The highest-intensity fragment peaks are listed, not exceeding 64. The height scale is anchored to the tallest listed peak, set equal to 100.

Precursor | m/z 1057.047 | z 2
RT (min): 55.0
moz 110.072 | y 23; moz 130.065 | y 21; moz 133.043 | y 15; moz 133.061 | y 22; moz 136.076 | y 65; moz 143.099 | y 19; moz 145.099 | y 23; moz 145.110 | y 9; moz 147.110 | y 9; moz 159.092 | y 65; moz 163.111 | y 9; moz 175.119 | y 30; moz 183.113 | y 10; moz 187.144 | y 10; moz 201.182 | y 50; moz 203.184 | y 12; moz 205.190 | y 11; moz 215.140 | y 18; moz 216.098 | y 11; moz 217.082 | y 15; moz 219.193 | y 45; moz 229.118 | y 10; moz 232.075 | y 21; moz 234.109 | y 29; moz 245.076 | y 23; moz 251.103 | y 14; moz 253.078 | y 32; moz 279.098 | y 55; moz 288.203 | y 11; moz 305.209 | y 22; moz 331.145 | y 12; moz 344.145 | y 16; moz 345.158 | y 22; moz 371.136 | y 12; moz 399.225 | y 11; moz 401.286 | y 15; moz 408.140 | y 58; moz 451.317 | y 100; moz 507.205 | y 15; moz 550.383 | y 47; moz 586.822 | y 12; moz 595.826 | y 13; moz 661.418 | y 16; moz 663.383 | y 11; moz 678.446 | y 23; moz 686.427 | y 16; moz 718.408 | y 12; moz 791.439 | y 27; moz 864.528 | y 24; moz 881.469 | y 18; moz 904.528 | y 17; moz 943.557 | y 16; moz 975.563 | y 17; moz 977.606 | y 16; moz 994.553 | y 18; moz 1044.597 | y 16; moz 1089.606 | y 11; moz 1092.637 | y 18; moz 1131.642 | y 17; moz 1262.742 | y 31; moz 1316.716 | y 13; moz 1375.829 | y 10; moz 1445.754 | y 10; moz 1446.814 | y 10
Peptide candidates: {"YDEVC(+57.02)ALGLDLWQVK(+304.21)": "very strong, 99%"}
PTMs: carbamidomethylation on C5 and an iTRAQ 8-plex tag on K15 | Theoretical neutral mass: 2112.0868 Da | Intensity explained: 45% | Bonds covered: 11 of 14 | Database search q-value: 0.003 | Measured neutral mass: 2112.079 Da
Marked peaks: 451.317 (y1), 550.383 (y2), 678.446 (y3), 864.528 (y4), 977.606 (y5), 1092.637 (y6), 1262.742 (y8), 1375.829 (y9), 279.098 (b2), 408.140 (b3), 507.205 (b4), 661.418 (y3-NH3), 251.103 (a2), 331.145 (internal VC(+57.02)A), 344.145 (internal DEV), 345.158 (internal C(+57.02)AL), 399.225 (internal LGLD), 133.043 (C(cam) immonium), 136.076 (Y immonium), 159.092 (W immonium)

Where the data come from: Sample source (organism): Penaeus vannamei. Sample conditions: material: hepatopancreas; treatment: white spot syndrome virus infection; time: 12 h post infection. Protease: trypsin. The experiment used Q Exactive HF as its mass spectrometer.